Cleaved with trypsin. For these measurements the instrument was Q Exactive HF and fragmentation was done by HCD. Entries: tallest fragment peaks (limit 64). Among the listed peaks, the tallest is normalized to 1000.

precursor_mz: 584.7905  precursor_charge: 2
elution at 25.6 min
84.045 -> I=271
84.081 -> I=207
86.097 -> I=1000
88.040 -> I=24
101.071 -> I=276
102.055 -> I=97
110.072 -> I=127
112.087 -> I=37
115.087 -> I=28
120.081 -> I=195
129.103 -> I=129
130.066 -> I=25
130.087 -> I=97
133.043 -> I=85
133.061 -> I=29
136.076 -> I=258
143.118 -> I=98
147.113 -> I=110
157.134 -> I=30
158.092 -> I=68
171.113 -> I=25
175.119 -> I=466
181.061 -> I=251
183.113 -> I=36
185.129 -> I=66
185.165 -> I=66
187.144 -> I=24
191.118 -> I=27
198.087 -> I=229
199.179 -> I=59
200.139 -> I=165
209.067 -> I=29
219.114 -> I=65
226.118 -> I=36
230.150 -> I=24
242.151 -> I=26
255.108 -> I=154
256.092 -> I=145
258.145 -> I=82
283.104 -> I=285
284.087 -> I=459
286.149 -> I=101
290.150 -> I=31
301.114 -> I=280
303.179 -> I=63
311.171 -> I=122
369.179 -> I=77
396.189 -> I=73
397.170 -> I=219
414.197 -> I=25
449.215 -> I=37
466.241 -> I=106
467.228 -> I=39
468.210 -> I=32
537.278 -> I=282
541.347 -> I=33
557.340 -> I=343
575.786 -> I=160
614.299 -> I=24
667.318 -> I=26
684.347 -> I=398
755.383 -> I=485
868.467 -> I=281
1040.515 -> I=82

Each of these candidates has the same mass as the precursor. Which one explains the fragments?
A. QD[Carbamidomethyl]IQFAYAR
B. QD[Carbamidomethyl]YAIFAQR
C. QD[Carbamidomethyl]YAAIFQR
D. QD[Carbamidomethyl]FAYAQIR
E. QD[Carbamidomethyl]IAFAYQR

Option E.

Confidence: 90%
Fragment matches:
ion	m/z
imm(Q-NH3)	84.045
imm(L/I)	86.097
a1+	101.071
imm(R-NH3)	112.087
imm(F)	120.081
imm(Y)	136.076
int IA-CO	157.134
y1-NH3+	158.092
y1+	175.119
int IA	185.129
int AF-CO	191.118
int AF	219.114
b2-H2O+	283.104
b2-NH3+	284.087
y2-NH3+	286.149
int AFA	290.150
b2+	301.114
y2+	303.179
b3-H2O+	396.189
b3-NH3+	397.170
b3+	414.197
y3-NH3+	449.215
y3+	466.241
b4-H2O+	467.228
b4-NH3+	468.210
y4+	537.278
precursor-H2O++	575.786
b5-H2O+	614.299
y5-NH3+	667.318
y5+	684.347
y6+	755.383
y7+	868.467
y8+	1040.515